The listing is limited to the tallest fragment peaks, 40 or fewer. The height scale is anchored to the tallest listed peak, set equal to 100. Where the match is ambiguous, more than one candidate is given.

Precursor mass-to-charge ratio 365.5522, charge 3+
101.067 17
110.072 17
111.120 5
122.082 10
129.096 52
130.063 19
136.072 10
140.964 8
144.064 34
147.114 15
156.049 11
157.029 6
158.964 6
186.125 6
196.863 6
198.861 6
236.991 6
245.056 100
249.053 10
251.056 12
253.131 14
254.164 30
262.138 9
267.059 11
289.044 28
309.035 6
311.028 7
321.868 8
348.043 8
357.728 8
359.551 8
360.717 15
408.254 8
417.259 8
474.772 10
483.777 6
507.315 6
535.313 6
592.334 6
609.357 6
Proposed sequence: LRQHGKLDK
Reliability: 99%
Other possibilities: none close
Backbone bonds with an ion: 5 of 8
Source protein: Chromosome undetermined scaffold_11, whole genome shotgun sequence (GSPATT00001149001, A0BIC4)
Protein positions: 200-208
Organism: Paramecium tetraurelia
Measured neutral mass: 1093.635 Da
Fragment annotation: immonium H 110.072, y1 147.114, y2 262.138, precursor-H2O^3+ 359.551, b6^2+ 360.717, b7-H2O^2+ 408.254, b7^2+ 417.259, b8^2+ 474.772, a4 507.315, b4 535.313, b5 592.334

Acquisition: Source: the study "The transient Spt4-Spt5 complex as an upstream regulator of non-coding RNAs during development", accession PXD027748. The sample material stems from Paramecium tetraurelia. Conditions of this sample: material: whole-cell extract; time: beginning of sexual cycle (meiosis); medium: WGP medium, then starved; extract: anti-FLAG immunoprecipitate. Protein digestion was performed with trypsin. Data were collected on Q Exactive.